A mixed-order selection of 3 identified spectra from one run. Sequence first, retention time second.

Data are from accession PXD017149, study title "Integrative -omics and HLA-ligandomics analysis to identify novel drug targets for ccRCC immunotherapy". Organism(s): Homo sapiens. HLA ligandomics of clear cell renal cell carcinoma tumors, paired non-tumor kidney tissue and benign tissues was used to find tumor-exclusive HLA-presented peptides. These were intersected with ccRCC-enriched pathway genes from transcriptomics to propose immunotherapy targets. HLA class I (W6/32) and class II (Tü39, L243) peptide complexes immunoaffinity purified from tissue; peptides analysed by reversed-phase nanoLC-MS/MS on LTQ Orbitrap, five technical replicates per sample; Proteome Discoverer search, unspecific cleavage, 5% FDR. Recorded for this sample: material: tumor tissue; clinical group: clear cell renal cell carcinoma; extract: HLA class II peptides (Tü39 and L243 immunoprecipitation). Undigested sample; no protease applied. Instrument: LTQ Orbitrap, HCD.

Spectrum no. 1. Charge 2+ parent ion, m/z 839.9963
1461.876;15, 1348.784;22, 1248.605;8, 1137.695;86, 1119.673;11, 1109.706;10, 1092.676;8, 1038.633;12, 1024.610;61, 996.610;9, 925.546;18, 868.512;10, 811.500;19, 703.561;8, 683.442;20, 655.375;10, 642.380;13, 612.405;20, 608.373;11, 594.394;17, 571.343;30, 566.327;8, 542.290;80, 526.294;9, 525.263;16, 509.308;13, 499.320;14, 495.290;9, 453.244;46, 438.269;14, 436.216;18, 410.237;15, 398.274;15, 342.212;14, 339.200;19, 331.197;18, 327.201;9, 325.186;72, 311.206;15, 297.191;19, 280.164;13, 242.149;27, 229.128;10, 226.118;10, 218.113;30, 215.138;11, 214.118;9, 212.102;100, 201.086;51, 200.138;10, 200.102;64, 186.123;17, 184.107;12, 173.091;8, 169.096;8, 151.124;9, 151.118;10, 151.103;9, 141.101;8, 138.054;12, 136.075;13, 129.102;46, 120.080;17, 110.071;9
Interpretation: LGKVTIAQGGVLPNIQA
ID confidence: 99%
Ions assigned:
200.10  y2-H2O
201.09  y2-NH3
214.12  int(GGV)
218.11  y2
325.19  int(LPN)
327.20  int(GGVL)
331.20  y3
398.27  b4
438.27  int(LPNI)
453.24  int(PNIQ)
499.32  b5
525.26  y5-NH3
542.29  y5
594.39  b6-H2O
612.41  b6
655.38  y6
683.44  b7
811.50  b8
925.55  b10
996.61  a11
1024.61  b11
1109.71  a12
1119.67  b12-H2O
1137.70  b12
1348.78  b14
1461.88  b15
Retention time: 70.9 min

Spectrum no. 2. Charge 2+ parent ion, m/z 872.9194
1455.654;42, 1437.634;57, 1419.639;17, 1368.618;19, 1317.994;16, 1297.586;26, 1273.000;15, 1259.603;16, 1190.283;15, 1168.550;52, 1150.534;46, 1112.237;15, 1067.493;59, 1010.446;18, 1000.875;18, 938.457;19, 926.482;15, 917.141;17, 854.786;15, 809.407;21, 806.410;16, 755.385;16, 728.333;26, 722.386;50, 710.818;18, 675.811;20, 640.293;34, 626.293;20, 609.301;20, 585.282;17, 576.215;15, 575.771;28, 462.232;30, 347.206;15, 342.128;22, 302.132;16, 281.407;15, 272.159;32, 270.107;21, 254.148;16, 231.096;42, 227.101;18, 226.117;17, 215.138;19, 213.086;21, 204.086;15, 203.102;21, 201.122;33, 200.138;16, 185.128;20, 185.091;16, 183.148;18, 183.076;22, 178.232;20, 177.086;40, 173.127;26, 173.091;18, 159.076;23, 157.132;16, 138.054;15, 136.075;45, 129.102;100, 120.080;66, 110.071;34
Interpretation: KAFDFLSEETEASLAS
ID confidence: 99%
Ions assigned:
120.08  imm F
157.13  int(LA-CO)
159.08  y2-H2O
173.13  int(LS-CO)
177.09  y2
185.13  int(LA)
200.14  b2
201.12  int(LS)
203.10  int(ET-CO)
213.09  int(ET-H2O)
231.10  int(ET)
272.16  y3-H2O
302.13  int(TEA)
347.21  b3
462.23  b4
575.77  b10-H2O(2+)
609.30  b5
640.29  b11-H2O(2+)
675.81  b12-H2O(2+)
722.39  b6
728.33  b13(2+)
809.41  b7
938.46  b8
1067.49  b9
1150.53  b10-H2O
1168.55  b10
1297.59  b11
1368.62  b12
1437.63  b13-H2O
1455.65  b13
Retention time: 76.2 min

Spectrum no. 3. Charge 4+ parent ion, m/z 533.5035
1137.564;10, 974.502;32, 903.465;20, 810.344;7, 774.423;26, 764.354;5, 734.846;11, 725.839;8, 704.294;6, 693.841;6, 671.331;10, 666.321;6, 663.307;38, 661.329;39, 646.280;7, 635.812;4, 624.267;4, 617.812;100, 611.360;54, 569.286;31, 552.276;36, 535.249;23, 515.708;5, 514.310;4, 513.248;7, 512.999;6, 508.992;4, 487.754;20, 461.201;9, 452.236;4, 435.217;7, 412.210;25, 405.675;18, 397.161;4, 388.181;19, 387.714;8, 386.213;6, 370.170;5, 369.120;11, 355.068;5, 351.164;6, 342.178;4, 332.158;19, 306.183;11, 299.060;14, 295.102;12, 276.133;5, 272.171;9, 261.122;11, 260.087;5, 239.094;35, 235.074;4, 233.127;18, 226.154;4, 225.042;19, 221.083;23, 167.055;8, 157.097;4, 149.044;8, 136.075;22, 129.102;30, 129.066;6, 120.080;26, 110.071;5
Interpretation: KSGDFQM[+15.9949]SPYAEYPKNPR
ID confidence: 99%
Ions assigned:
120.08  imm F
136.08  imm Y
226.15  int(PK)
233.13  int(PY-CO)
235.07  int(M[+15.9949]S)
260.09  int(SGD)
261.12  int(PY)
272.17  y2
276.13  int(FQ)
306.18  y5(2+)
332.16  b6(2+)
370.17  b4-H2O
386.21  y3
387.71  y6(2+)
388.18  b4
397.16  b7-NH3(2+)
405.68  b7(2+)
412.21  y10(3+)
452.24  y7(2+)
461.20  int(PYAE)
487.75  y8(2+)
514.31  y4
535.25  b5
569.29  y9(2+)
611.36  y5
617.81  y10(2+)
624.27  int(PYAEY)
646.28  b6-NH3
661.33  y11(2+)
663.31  b6
725.84  y12-H2O(2+)
734.85  y12(2+)
774.42  y6
810.34  b7
903.47  y7
974.50  y8
1137.56  y9
Retention time: 39.8 min